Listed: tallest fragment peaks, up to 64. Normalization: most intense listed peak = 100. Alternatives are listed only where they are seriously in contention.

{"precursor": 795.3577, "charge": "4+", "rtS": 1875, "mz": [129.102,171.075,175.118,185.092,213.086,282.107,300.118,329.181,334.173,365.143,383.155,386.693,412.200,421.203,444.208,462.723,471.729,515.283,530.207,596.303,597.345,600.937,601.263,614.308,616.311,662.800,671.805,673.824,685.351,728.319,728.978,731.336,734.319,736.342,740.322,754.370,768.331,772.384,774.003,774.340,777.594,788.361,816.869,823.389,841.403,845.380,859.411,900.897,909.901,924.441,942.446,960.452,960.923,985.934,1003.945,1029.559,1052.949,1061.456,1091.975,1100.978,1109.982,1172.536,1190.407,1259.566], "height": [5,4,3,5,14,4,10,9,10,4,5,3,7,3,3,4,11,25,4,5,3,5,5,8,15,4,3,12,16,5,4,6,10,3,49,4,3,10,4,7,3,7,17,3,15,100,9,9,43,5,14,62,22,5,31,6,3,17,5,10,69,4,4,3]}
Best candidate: KEAPSTASSTPDSTEGGNDDSDFRELHTAR - secure, 99%
Mods: none
Monoisotopic mass: 3177.4083 Da
Protein's organism: Homo sapiens
Ions assigned: [(845.380, "y15++"), (1109.982, "y20++"), (960.452, "b10"), (740.322, "y20+++"), (909.901, "y16++"), (1003.945, "y18++"), (515.283, "y8++"), (1061.456, "y19++"), (816.869, "y14++"), (685.351, "b7"), (616.311, "y10++"), (841.403, "b9-H2O"), (942.446, "b10-H2O"), (213.086, "internal-PD"), (673.824, "y11++"), (471.729, "b10-H2O++"), (300.118, "internal-PDS"), (1100.978, "y20-H2O++"), (772.384, "b8"), (334.173, "b7-H2O++"), (859.411, "b9"), (329.181, "b3"), (900.897, "y16-H2O++"), (614.308, "b6"), (774.340, "y21+++ isotope"), (788.361, "y13++"), (1029.559, "y8"), (731.336, "y12++"), (596.303, "b6-H2O"), (185.092, "internal-PS"), (754.370, "b8-H2O"), (282.107, "internal-PDS-H2O"), (1172.536, "b12"), (530.207, "internal-PDSTE"), (774.003, "y21+++"), (444.208, "internal-PSTAS"), (671.805, "b14-H2O++"), (1259.566, "b13"), (597.345, "y5"), (175.118, "y1"), (421.203, "b9-H2O++"), (386.693, "b8++"), (1052.949, "y19-NH3++")]

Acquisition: The origin of the sample is Homo sapiens. Ions fragmented via HCD.